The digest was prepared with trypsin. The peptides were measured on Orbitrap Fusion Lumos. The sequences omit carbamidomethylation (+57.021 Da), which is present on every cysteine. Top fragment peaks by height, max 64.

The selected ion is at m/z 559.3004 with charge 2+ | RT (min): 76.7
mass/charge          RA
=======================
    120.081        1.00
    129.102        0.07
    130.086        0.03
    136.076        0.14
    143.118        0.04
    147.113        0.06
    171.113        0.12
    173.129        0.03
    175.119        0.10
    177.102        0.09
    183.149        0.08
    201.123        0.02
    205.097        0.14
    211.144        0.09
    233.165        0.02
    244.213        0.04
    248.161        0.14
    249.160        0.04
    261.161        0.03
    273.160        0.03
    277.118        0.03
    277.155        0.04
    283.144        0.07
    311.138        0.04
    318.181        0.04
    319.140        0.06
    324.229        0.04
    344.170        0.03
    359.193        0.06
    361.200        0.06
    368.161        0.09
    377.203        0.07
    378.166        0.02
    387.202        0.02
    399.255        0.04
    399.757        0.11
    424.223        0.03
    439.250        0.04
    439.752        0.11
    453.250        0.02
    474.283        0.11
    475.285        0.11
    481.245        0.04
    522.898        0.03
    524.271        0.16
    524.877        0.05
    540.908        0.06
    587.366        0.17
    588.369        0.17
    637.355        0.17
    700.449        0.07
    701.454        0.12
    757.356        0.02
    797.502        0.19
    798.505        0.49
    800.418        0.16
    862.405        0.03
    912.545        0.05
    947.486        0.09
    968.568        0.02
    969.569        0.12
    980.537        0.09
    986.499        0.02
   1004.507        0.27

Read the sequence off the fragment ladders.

Since the precursor at m/z 559.3004 has charge 2+, its neutral mass is 1116.586 Da.

y ladder, read from the C-terminal end, beginning with water plus a proton (19.018):
y1 147.113: +128.095 = K
y2 248.161: +101.048 = T
y3 377.203: +129.042 = E
y4 524.271: +147.068 = F
y5 637.355: +113.084 = L/I
y6 800.418: +163.063 = Y
y7 947.486: +147.068 = F
y8 1004.507: +57.021 = G
What is left from the last y ion to MH+: 113.09 = L/I

b ladder (N-terminus first), start = proton (1.007):
b2 171.113: +170.106 = a gap that fits A + V, or G + L/I (order open)
b3 318.181: +147.068 = F
b4 481.245: +163.064 = Y

Peptide: IGFYLFETK | calculated mass: 1116.586 Da. The mass differences alone cannot distinguish L from I.

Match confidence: 99%
Ions assigned: 120.081 [F immonium], 129.102 [y(1)-H2O], 130.086 [y(1)-NH3], 136.076 [Y immonium], 143.118 [a(2)], 147.113 [y(1)], 171.113 [b(2)], 233.165 [internal LF-CO], 248.161 [y(2)], 249.160 [internal YL-CO], 261.161 [internal LF], 277.118 [internal FE], 277.155 [internal YL], 283.144 [internal FY-CO], 311.138 [internal FY], 318.181 [b(3)], 359.193 [y(3)-H2O], 368.161 [internal GFY], 377.203 [y(3)], 378.166 [internal FET], 424.223 [internal FYL], 453.250 [a(4)], 481.245 [b(4)], 524.271 [y(4)], 637.355 [y(5)], 800.418 [y(6)], 947.486 [y(7)], 986.499 [y(8)-H2O], 1004.507 [y(8)]
Apparently also in the isolation window: FGNPLIIWR, charge 2, m/z 558.32; its peaks: 175.119 [y(1)], 205.097 [b(2)], 319.140 [b(3)], 361.200 [y(2)], 474.283 [y(3)], 587.366 [y(4)], 700.449 [y(5)], 797.502 [y(6)], 968.568 [y(8)]